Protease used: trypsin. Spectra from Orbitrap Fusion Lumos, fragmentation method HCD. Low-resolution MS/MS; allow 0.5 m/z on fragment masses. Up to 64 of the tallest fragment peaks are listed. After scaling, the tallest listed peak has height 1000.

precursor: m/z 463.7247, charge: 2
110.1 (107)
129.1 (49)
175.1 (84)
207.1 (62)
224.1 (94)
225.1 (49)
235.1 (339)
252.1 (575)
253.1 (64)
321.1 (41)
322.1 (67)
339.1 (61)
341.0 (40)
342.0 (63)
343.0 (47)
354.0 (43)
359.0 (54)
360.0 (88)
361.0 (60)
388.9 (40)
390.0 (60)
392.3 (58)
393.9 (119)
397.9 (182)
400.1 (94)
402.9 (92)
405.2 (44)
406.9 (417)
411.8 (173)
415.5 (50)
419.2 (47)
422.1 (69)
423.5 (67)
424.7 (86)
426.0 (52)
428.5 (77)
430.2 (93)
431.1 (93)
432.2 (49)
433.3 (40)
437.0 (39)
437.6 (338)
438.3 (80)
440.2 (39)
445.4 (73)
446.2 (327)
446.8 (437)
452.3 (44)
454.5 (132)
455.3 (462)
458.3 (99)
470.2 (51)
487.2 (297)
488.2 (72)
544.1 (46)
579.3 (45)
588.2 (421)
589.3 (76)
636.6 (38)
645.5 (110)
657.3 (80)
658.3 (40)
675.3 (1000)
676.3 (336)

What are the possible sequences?
NHSTPQSR (prob. 0.99)

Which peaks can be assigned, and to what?
  175.1 y1
  487.2 y4
  588.2 y5
  675.3 y6
  406.9 y7²⁺
  252.1 b2
  339.1 b3
  440.2 b4
  470.2 y4-NH3
  657.3 y6-H2O
  397.9 y7-H2O²⁺
  321.1 b3-H2O
  322.1 b3-NH3
  422.1 b4-H2O
  224.1 a2
  235.1 b2-NH3 or y4-H2O²⁺
  454.5 precursor-H2O²⁺
  110.1 imm(H)
  488.2 y4 isotope
  589.3 y5 isotope
  676.3 y6 isotope

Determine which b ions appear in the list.
b2, b3 and b4.